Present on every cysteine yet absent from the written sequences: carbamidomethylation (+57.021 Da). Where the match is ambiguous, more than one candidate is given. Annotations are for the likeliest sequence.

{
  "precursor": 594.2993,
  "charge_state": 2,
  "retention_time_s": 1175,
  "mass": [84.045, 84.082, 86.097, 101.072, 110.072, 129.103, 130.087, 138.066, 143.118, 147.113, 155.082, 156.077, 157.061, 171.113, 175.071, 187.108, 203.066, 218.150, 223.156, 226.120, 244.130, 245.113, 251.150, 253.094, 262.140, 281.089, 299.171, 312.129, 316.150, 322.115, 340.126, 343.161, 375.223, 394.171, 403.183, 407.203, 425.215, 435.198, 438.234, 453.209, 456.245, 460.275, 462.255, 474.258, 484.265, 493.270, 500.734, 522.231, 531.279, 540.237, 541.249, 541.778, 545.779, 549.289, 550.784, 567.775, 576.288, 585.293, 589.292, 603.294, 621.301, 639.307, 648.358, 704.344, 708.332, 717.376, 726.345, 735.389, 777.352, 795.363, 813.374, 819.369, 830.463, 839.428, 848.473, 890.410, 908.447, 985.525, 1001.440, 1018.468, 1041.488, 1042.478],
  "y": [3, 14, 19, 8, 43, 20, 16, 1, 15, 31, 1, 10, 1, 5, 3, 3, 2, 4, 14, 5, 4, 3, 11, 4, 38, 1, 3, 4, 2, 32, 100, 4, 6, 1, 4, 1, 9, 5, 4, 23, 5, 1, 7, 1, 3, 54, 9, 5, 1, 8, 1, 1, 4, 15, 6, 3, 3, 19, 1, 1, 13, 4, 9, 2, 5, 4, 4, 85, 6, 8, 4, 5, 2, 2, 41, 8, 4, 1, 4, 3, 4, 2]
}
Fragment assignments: b3 (340.13), y7 (735.39), y9^2 (493.27), immonium H (110.07), y8 (848.47), y2 (262.14), b3-18 (322.12), y1 (147.11), b4 (453.21), y1-18 (129.10), precursor-18^2 (585.29), immonium L/I (86.10), y1-17 (130.09), y5 (549.29), HI-28 internal (223.16), immonium K-17 (84.08), b6-18 (621.30), HI internal (251.15), y6 (648.36), a4 (425.22), b8-18 (795.36), b5 (540.24), y4 (462.26), y3 (375.22), y10^2 (550.78), b4-18 (435.20), b5-18 (522.23), b7-18 (708.33), y2-18 (244.13), b6 (639.31), a3 (312.13), b8 (813.37), b10 (1041.49), y7-18 (717.38), SSID internal (403.18), DH internal (253.09), b7 (726.35), b9-18 (908.45), y2-17 (245.11), y9-18^2 (484.27), a2 (175.07), SV internal (187.11), b2 (203.07), SID internal (316.15), y8-18 (830.46), y9 (985.53), b5 isotope (541.25), y10-18^2 (541.78), y5-18 (531.28)
Best hit: SDHISVSSIDK
Chance of being right: 0.99
PTMs: none
Molecular formula: C49H82N14O20
Theoretical neutral mass: 1186.5830 Da
Precursor mass error: +0.9 ppm
Explained intensity: 85%
Source protein: 6-phosphogluconolactonase (pgl, Q7N6R1)
Neutral mass: 1186.584 Da
Probably mixed in: GIQADDEEIAK, 2+, precursor 594.79. Ions: b2 (171.11), y2 (218.15), b3 (299.17), y4 (460.28), y6 (704.34), y7 (819.37), y8 (890.41), y9 (1018.47), b10 (1042.48)

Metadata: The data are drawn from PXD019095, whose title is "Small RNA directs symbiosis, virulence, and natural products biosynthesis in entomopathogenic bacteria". The biological source of the sample is Photorhabdus laumondii. Proteolysis was carried out with trypsin. Instrument for these spectra: Q Exactive.